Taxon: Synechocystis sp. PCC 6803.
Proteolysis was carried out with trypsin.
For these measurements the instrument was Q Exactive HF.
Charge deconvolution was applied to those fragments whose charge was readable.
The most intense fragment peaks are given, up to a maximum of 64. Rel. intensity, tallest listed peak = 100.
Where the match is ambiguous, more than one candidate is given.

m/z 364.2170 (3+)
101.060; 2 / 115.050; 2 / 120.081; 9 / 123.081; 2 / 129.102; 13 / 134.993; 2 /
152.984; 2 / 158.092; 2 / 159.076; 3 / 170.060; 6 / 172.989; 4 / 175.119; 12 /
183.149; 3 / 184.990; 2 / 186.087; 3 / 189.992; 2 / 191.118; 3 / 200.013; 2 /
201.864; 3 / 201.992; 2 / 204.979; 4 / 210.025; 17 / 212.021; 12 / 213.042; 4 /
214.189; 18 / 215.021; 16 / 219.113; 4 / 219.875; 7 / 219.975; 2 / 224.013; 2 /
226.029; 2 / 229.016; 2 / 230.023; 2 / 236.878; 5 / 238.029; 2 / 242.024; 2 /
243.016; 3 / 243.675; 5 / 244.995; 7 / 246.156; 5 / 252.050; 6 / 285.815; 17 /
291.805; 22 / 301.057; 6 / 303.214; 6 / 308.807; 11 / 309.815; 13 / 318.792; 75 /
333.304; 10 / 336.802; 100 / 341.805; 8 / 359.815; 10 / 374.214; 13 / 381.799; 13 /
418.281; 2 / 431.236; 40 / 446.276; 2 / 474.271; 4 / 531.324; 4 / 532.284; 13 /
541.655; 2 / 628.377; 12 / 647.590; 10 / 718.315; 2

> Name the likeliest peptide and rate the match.
IKAFVTGGAAR, probability 99%

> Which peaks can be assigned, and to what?
- y5, 431.236
- a2, 214.189
- y6, 532.284
- y4, 374.214
- y1, 175.119
- immonium F, 120.081
- y2, 246.156
- y1-NH3, 158.092

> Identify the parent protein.
Allophycocyanin alpha chain (apcA, Q01951), residues 26 to 36.

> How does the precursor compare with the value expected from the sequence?
Error -0.3 ppm vs. calculated m/z 364.2171.

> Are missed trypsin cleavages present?
Cleavage was missed after K2, for a total of 1.

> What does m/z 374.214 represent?
mz=374.214; ion=y4; description=the last 4 residues (GAAR), charge 1+